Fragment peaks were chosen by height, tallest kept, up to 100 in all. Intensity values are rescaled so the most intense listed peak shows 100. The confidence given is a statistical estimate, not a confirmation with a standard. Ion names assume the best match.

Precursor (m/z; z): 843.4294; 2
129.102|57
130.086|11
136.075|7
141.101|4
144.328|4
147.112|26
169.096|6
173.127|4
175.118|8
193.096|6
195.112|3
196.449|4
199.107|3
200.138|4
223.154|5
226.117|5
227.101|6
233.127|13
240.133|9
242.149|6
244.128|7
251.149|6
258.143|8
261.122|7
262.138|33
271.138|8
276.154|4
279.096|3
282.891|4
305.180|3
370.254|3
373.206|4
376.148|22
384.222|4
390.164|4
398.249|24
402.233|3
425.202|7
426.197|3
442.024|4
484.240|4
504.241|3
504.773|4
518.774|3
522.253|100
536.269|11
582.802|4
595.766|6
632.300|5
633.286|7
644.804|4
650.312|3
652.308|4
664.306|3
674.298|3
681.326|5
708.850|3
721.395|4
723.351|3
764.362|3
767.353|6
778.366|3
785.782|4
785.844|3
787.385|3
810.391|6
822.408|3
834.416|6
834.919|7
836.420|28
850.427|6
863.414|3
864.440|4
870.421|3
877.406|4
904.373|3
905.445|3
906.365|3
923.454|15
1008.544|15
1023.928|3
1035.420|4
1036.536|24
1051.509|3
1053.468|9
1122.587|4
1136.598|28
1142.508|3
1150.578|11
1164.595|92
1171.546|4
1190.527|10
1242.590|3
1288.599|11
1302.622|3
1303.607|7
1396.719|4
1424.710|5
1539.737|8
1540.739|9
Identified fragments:
- y1, 147.11
- y2, 262.14
- y3, 425.20
- y4, 522.25
- y5, 650.31
- y7, 850.43
- y11, 1288.60
- y11 2+, 644.80
- b2, 242.15
- b3, 398.25
- b6, 721.40
- b7, 836.42
- b8, 923.45
- b9, 1036.54
- b9 2+, 518.77
- b10, 1164.60
- b10 2+, 582.80
- b12, 1424.71
- b13, 1539.74
- y1-H2O, 129.10
- y1-NH3, 130.09
- y2-H2O, 244.13
- y4-H2O, 504.24
- y5-H2O, 632.30
- y5-NH3, 633.29
- y13-NH3 2+, 778.37
- b8-H2O, 905.45
- a3, 370.25
- a9, 1008.54
- a10, 1136.60
- a12, 1396.72
- p-H2O 2+, 834.42
- p-NH3 2+, 834.92
- internal-PP, 195.11
- internal-PE-CO, 199.11
- internal-QP, 226.12
- internal-PE, 227.10
- internal-PY-CO, 233.13
- internal-PY, 261.12
- internal-YD, 279.10
- internal-PYD, 376.15
- imm. Y, 136.08
- b13 M+1, 1540.74
Leading candidate: IQRPPEDSIQPYDK (prob. 0.99)
Chemical formula: C74H116N20O25
Precursor mass error: +1.3 ppm
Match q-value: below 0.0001
Neutral mass: 1684.844 Da

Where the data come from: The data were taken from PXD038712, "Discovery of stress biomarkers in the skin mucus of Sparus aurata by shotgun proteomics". Derived from Sparus aurata. The sample: material: skin mucus; treatment: hypoxia. The digest was prepared with trypsin. Spectra from Q Exactive.